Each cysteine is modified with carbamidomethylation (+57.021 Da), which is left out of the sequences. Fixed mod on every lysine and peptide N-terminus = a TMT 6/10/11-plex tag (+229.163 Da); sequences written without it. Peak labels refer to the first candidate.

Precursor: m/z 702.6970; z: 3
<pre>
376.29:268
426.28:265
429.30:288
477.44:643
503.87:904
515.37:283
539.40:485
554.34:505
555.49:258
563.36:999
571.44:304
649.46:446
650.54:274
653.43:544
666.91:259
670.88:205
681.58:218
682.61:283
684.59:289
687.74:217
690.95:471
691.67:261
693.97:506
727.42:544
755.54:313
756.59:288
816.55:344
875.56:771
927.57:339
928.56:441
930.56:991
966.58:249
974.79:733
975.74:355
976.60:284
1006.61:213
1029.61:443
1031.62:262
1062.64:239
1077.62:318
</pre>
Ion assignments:
y3	426.28
y4	554.34
y5	653.43
y6	816.55
y7	930.56
y8	1029.61
b3	563.36
b6	875.56
b7	1006.61
b8	1077.62
b8++	539.40
b11++	727.42
b15++	966.58
y8++ or y13+++	515.37
Peptide matches: {"SFVPTNMAVNYVQHNR": "99%"}
Chemical formula: C90[13C]4H145N26[15N]O26S
Calculated monoisotopic mass: 2105.0679 Da
Precursor error: +0.6 ppm
Explained intensity: 43%
Bonds covered: 10 of 15
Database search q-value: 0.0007
Observed mass: 2105.069 Da
Termini: one end was not made by the enzyme

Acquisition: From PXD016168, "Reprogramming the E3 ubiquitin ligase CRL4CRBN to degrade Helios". Species: Homo sapiens. Recorded for this sample: run type: fraction series; strain: Jurkat; material: cells; health: T-cell acute lymphoblastic leukemia cell line; time: 4 hours; tmt channels: vehicle (DMSO) x3, ALV1 1 µM, ALV2 1 µM; fraction: 15. The protein sample was treated with trypsin for digestion. Mass spectrometer: Orbitrap Fusion Lumos. Fragmentation method: CID. Expect fragment mass errors of up to 0.5 m/z.